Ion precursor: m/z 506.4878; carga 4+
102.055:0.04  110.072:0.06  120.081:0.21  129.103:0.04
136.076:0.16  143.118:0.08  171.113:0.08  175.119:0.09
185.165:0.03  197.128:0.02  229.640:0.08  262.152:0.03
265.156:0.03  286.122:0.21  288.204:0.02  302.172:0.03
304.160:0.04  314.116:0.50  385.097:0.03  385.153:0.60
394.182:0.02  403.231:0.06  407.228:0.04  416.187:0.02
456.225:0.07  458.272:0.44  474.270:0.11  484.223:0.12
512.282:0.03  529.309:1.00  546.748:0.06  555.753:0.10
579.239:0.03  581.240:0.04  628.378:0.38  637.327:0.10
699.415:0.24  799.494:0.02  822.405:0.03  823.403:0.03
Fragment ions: 175.119 -> y1 +R, 304.160 -> y2 +E, 403.231 -> y3 +V, 474.270 -> y4 +A, 637.327 -> y5 +Y, 555.753 -> b10(2+), 416.187 -> b8-18(2+), 546.748 -> b10-18(2+), 102.055 -> a1, 110.072 -> imm(H), 120.081 -> imm(F), 136.076 -> imm(Y)
Peptide candidates:
1. EGHTSVHTFNFEYAVER | 90%
Mods: none
Elemental formula: C90H127N25O29
Mass error: -0.5 ppm
Explained intensity: 20%
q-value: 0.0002
Taxon: Mus musculus
Observed mass: 2021.922 Da
Stretches of unproven order: E1-N10, F11-E12

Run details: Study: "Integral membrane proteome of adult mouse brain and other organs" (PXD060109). Source organism: Mus musculus. The sample: genotype: wild type; material: intestine; extract: integral membrane fraction (carbonate-extracted); time: adult. Protein cleavage by trypsin.